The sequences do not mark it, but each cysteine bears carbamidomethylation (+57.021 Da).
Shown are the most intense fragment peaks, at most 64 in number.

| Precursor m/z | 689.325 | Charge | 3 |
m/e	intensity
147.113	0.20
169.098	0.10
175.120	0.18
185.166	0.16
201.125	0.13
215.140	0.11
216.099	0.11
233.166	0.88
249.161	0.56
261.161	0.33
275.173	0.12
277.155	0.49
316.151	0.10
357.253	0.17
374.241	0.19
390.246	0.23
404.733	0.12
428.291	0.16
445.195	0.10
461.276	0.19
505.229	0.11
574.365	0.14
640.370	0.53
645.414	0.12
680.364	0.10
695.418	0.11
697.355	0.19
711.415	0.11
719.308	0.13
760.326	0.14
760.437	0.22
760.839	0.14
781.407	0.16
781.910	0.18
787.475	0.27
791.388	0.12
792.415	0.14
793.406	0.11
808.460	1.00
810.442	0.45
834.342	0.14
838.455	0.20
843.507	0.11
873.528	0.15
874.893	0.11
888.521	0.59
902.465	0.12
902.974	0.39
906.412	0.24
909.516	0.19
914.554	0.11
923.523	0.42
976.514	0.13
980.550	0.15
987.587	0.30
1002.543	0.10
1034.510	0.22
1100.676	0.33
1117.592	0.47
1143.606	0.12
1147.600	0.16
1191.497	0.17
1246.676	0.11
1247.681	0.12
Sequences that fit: {"LGFTQSQIDEIDHDYER": "fairly high, 90%"}
PTMs: none; Chemical formula: C89H132N24O33; Share of listed intensity explained: 5%; Cleavages seen: 5 of 16; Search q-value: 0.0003; Taxon: Homo sapiens; Order not fixed by the main ion series: L1-F3, T4-I8, D9-I11, H13-E16
Labelled peaks:
| m/z | ion |
|---|---|
| 175.120 | y1 |
| 1191.497 | y9 |
| 834.342 | y6 |
| 719.308 | y5 |
| 874.893 | y14++ |
Further peaks fit a co-eluting peptide: LFEISDIVIKDSNTDVGAK (3+, m/z 688.70): y1 147.113, b2 261.161, y3 275.173, y4 374.241, y8 791.388, y10 1034.510, y11 1147.600, y12 1246.676

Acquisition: The sample originates from Homo sapiens. Recorded for this sample: strain: HEK293T; material: cells; genotype: overexpression of Flag-tagged human RIPK1; treatment: anti-Flag pull-down of Flag-RIPK1; extract: anti-Flag immunoprecipitate, in-gel tryptic digest. The digesting enzyme was trypsin. Tandem mass spectra were obtained on Orbitrap Fusion by means of HCD fragmentation.